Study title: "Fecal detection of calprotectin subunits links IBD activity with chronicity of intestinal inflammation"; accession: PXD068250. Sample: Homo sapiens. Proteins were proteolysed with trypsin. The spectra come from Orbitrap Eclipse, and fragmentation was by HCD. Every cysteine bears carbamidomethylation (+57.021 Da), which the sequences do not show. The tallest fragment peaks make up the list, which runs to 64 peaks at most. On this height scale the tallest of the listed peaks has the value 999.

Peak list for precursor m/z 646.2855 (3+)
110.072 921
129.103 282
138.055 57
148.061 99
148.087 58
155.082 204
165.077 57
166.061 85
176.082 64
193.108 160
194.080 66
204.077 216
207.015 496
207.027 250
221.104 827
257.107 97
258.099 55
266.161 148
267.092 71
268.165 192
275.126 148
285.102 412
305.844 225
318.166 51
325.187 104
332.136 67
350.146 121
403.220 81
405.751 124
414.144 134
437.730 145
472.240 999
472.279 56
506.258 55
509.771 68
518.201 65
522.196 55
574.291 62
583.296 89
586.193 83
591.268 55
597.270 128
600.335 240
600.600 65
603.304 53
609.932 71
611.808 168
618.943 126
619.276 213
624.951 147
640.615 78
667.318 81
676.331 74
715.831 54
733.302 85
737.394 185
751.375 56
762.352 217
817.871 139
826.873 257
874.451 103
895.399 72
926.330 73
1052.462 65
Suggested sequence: M(ox)HEGDEGPGHHHKPGLGE
How sure: 80%
Other possibilities: MH(ox)EGDEGPGHHHKPGLGE (15%)
Precursor neutral mass: 1935.835 Da
Assigned peaks, taking the likeliest candidate:
mz,ion
472.24,y5
110.07,imm. H
221.10,b2-CH4SO
285.10,b2
826.87,y16++
600.34,y6
762.35,y15++
155.08,int GP
268.17,int PGL
737.39,y7
611.81,y12++
266.16,int HK
275.13,int HH
624.95,precursor-CH4SO+++
437.73,y8++
817.87,y16-H2O++
414.14,b3
597.27,y17+++
350.15,b3-CH4SO
325.19,int PGLG
874.45,y8
148.06,y1
257.11,a2
583.30,y11++
733.30,b13++
586.19,b5
403.22,int HHK
667.32,y13-H2O++
676.33,y13++
926.33,b9
895.40,b17++
267.09,b2-H2O
574.29,y11-H2O++
506.26,y9++
522.20,b5-CH4SO
318.17,y3